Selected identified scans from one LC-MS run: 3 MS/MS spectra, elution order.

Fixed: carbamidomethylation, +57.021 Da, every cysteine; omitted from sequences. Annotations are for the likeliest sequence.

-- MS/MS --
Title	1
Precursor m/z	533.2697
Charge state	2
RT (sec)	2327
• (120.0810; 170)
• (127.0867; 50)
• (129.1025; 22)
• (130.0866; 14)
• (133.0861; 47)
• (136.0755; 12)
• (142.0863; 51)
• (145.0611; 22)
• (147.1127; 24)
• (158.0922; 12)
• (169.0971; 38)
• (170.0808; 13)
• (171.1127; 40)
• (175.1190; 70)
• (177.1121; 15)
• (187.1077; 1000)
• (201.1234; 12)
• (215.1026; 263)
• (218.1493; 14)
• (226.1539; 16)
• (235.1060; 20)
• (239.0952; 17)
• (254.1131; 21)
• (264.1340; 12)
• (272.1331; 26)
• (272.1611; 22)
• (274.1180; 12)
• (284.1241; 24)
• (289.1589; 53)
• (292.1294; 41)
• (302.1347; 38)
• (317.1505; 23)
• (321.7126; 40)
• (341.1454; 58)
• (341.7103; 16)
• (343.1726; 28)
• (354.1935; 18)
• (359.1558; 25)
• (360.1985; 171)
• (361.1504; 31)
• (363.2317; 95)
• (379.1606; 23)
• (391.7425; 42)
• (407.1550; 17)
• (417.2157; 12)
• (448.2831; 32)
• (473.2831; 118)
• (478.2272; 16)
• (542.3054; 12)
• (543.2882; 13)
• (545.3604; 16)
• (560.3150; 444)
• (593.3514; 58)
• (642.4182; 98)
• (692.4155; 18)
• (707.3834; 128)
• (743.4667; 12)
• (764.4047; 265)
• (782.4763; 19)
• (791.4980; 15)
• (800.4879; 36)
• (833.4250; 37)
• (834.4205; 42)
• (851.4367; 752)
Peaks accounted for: [(187.1077, "a2"), (851.4367, "y8"), (560.3150, "y5"), (764.4047, "y7"), (215.1026, "b2"), (360.1985, "y3"), (120.0810, "imm(F)"), (707.3834, "y6"), (473.2831, "y4"), (175.1190, "y1"), (341.1454, "b4-H2O"), (289.1589, "y2"), (292.1294, "SGF internal"), (302.1347, "b3"), (833.4250, "y8-H2O"), (343.1726, "y3-NH3"), (272.1331, "y2-NH3"), (359.1558, "b4"), (284.1241, "b3-H2O"), (379.1606, "SGFS internal"), (145.0611, "SG internal"), (272.1611, "SIA internal"), (235.1060, "FS internal"), (354.1935, "y6^2"), (543.2882, "y5-NH3"), (417.2157, "y8-H2O^2"), (274.1180, "SGF-H2O internal"), (201.1234, "SI internal"), (542.3054, "y5-H2O"), (158.0922, "y1-NH3")]
Leading candidate: N(deam)VSGFSIANR (confidence 99%)
Elemental formula: C45H72N14O16 | Precursor mass error: -0.2 ppm

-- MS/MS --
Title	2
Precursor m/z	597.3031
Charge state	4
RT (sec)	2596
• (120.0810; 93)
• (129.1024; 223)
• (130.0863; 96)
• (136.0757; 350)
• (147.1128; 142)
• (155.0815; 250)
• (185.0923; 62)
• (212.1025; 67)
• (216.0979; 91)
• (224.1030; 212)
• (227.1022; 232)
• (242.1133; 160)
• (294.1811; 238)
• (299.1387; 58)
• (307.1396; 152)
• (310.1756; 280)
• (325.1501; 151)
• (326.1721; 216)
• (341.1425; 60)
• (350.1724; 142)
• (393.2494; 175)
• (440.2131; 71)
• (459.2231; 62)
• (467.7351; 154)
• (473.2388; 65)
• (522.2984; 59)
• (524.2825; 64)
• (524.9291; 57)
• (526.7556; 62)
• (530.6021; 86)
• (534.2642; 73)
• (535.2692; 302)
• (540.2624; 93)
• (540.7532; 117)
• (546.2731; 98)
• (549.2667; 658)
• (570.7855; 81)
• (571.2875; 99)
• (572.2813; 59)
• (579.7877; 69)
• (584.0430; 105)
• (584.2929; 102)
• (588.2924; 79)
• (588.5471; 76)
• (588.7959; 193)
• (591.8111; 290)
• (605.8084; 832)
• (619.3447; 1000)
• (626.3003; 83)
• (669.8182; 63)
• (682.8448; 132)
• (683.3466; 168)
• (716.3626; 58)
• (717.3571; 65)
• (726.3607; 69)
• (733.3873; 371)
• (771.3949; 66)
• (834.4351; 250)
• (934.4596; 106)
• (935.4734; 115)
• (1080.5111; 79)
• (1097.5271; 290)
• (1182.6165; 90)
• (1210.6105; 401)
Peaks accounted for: [(619.3447, "y5"), (605.8084, "b9^2"), (549.2667, "b8^2"), (1210.6105, "b9"), (733.3873, "y6"), (136.0757, "imm(Y)"), (1097.5271, "b8"), (310.1756, "y5^2"), (155.0815, "PG internal"), (834.4351, "y7"), (294.1811, "y2"), (227.1022, "PE internal"), (129.1024, "y1-H2O"), (326.1721, "PEV internal"), (224.1030, "PGS-H2O internal"), (588.7959, "y11^2"), (393.2494, "y3"), (683.3466, "b11^2 isotope"), (242.1133, "PGS internal"), (467.7351, "b7^2"), (147.1128, "y1"), (682.8448, "b11^2"), (540.7532, "b8-NH3^2"), (934.4596, "b7"), (130.0863, "y1-NH3"), (120.0810, "imm(F)"), (216.0979, "TN internal"), (1182.6165, "a9"), (440.2131, "NPEV internal"), (726.3607, "b12^2"), (579.7877, "y11-H2O^2"), (212.1025, "NP internal"), (771.3949, "b6"), (717.3571, "b12-H2O^2"), (473.2388, "PEVF internal"), (185.0923, "b3-H2O^2"), (459.2231, "b7-NH3^2"), (341.1425, "NPE internal"), (716.3626, "y6-NH3")]
Leading candidate: KEERVEYYIPGSTTNPEVFK (confidence 99%)
Elemental formula: C108H164N26O35 | Precursor mass error: -0.8 ppm

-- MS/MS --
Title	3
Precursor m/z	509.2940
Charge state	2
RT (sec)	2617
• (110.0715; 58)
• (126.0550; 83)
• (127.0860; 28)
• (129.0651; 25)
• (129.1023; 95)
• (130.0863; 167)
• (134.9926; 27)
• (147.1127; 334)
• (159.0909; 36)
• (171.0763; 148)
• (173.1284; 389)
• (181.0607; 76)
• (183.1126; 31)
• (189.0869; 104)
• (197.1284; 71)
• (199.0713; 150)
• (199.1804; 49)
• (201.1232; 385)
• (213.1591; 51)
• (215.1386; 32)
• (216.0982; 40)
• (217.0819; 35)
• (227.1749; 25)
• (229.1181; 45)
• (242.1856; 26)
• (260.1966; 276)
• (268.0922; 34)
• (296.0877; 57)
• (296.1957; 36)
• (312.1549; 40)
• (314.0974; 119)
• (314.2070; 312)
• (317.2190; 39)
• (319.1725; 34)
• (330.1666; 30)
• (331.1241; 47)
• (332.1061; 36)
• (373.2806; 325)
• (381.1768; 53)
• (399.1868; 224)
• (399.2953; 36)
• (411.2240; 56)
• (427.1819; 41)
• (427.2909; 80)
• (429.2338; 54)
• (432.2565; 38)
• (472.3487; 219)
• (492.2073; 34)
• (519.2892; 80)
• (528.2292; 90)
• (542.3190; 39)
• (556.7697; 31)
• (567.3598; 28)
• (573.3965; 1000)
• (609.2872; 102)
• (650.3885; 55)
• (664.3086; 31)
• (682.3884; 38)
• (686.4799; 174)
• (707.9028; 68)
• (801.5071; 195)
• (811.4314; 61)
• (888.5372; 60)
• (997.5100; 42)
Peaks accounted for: [(573.3965, "y5"), (173.1284, "TV-CO internal"), (201.1232, "TV internal"), (147.1127, "y1"), (373.2806, "y3"), (314.2070, "ITV internal"), (260.1966, "y2"), (472.3487, "y4"), (801.5071, "y7"), (686.4799, "y6"), (130.0863, "y1-NH3"), (199.0713, "b2-H2O"), (314.0974, "b3-H2O"), (189.0869, "a2"), (129.1023, "y1-H2O"), (528.2292, "b5-H2O"), (427.2909, "ITVL internal"), (197.1284, "IT-H2O internal"), (888.5372, "y8"), (429.2338, "N(deam)ITV internal"), (213.1591, "VL internal"), (199.1804, "LI-CO internal"), (229.1181, "N(deam)I internal"), (427.1819, "b4-H2O"), (312.1549, "N(deam)IT-H2O internal"), (296.1957, "ITV-H2O internal"), (332.1061, "b3"), (217.0819, "b2"), (215.1386, "IT internal"), (183.1126, "TV-H2O internal"), (330.1666, "N(deam)IT internal"), (242.1856, "y2-H2O"), (227.1749, "LI internal")]
Leading candidate: ESN(deam)ITVLIK (confidence 99%)
Elemental formula: C45H80N10O16 | Precursor mass error: -1.9 ppm

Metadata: Sample organism: Homo sapiens. The proteins were cleaved with trypsin. Peptides were fragmented with HCD.